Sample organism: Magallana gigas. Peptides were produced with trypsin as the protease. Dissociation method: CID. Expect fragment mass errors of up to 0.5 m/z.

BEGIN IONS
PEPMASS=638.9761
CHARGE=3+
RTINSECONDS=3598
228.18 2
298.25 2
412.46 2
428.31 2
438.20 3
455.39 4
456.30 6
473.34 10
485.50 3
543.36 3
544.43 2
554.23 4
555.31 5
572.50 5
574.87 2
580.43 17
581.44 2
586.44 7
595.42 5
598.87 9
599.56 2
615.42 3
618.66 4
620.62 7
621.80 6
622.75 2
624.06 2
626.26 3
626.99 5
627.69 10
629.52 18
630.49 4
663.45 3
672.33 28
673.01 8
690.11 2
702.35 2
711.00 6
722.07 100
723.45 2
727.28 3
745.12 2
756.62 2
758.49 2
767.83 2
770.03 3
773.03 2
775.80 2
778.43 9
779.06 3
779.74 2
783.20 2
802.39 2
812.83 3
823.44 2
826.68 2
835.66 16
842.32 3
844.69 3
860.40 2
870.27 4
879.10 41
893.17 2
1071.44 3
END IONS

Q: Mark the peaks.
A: y4+ = 595.42; y6+ = 823.44; y10++ = 598.87; y11++ = 672.33; y12++ = 722.07; y13++ = 778.43; y14++ = 835.66; y15++ = 879.10; b5+ = 473.34; b6+ = 572.50; y15-H2O+++ = 580.43; b5-H2O+ = 455.39; b5-NH3+ = 456.30

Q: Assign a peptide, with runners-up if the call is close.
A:
1. SASNIVFSNGDLDPWHR [99%]

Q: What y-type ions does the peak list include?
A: y4, y6, y10, y11, y12, y13, y14 and y15.